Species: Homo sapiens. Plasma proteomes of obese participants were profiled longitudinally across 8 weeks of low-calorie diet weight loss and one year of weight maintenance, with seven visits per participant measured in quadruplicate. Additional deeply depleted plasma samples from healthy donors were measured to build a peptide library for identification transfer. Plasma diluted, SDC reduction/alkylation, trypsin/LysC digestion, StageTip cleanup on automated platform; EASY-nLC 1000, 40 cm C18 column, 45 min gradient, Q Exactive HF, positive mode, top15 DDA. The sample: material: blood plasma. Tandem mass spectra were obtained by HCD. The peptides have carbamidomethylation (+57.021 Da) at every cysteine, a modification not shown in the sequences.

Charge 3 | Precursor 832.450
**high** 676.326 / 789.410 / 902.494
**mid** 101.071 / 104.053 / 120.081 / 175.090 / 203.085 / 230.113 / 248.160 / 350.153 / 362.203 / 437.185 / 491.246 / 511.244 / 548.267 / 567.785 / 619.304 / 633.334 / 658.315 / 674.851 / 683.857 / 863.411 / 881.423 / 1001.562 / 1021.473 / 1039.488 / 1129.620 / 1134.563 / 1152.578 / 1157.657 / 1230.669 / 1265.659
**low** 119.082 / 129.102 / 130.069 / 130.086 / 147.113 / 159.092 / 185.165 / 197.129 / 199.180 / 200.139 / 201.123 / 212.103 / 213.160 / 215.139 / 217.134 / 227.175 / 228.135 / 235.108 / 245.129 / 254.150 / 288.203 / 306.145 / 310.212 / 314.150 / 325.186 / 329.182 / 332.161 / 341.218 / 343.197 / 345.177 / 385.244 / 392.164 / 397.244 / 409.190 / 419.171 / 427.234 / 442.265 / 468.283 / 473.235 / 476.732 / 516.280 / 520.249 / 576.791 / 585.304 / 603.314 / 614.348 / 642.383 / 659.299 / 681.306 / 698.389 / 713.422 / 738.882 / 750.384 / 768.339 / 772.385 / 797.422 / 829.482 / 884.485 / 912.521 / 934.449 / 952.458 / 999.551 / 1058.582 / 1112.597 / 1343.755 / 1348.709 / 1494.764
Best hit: MAFSPFSIASLLTQVLLGAGENTK [fairly high, 90%]
Modified residues: none
Intensity explained: 83%
Bond coverage: 21 of 23
From protein: Plasma protease C1 inhibitor (SERPING1, P05155)
Position in protein: 167-190
Species: Homo sapiens
Ion assignments: imm Q 101.071; imm M 104.053; imm F 120.081; y1-H2O 129.102; y1-NH3 130.086; y1 147.113; a2 175.090; VL-CO internal 185.165; LT-H2O internal 197.129; LL-CO internal 199.180; QV-CO internal 200.139; SI internal 201.123; b2 203.085; TQ-H2O internal 212.103; VL internal 213.160; LT internal 215.139; PF-CO internal 217.134; LL internal 227.175; QV internal 228.135; TQ internal 230.113; FS internal 235.108; PF internal 245.129; y2 248.160; AFS internal 306.145; FSP-H2O internal 314.150; LTQ-H2O internal 325.186; TQV internal 329.182; FSP internal 332.161; QVL internal 341.218; LTQ internal 343.197; y3-NH3 345.177; b3 350.153; y3 362.203; IASL internal 385.244; a4 409.190; b4-H2O 419.171; b4 437.185; LTQV internal 442.265; y4-H2O 473.235; y4 491.246; PFSIA internal 516.280; y5 548.267; PFSIAS internal 603.314; y6 619.304; y7-H2O 658.315; y7-NH3 659.299; y7 676.326; b6 681.306; b7 768.339; y8-NH3 772.385; y8 789.410; b8-H2O 863.411; b8 881.423; y9-H2O 884.485; y9 902.494; b9-H2O 934.449; b9 952.458; y10 1001.562; b10-H2O 1021.473; b10 1039.488; y11-NH3 1112.597; y11 1129.620; b11-H2O 1134.563; b11 1152.578; y12 1230.669; b12 1265.659; y13 1343.755; b14 1494.764